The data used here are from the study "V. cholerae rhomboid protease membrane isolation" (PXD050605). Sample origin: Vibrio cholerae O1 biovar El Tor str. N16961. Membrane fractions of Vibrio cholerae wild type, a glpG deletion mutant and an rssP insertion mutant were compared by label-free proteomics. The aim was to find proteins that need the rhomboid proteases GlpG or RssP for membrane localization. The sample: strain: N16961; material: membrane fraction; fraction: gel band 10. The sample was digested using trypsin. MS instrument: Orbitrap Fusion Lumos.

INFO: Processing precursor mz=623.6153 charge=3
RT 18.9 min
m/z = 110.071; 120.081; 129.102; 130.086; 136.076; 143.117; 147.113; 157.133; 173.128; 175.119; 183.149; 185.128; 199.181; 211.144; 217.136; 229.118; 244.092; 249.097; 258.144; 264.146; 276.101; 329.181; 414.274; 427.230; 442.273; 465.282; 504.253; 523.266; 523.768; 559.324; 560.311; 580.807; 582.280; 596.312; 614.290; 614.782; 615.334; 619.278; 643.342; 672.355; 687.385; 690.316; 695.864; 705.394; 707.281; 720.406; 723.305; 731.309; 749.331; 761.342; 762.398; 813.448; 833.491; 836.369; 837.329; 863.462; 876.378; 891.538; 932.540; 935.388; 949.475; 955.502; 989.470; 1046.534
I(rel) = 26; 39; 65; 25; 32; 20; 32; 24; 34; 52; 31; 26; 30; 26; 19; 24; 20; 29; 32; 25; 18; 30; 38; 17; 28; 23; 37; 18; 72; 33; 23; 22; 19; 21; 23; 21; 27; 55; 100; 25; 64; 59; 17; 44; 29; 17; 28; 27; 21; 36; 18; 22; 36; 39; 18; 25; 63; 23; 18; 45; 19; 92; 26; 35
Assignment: MIQM(ox)QTMLDAADNSGAR (moderate, 70%); or M(ox)IQMQTMLDAADNSGAR (very weak, 25%)
Positional isomers that this scan does not fully resolve.
From protein: Large ribosomal subunit protein uL14 (rplN, Q9KNZ4)
Measured neutral mass: 1867.824 Da
Ions assigned for the leading candidate:
175.119 y1
217.136 a2
504.253 y5
619.278 y6
690.316 y7
731.309 b6-H2O
749.331 b6
761.342 y8
876.378 y9
989.470 y10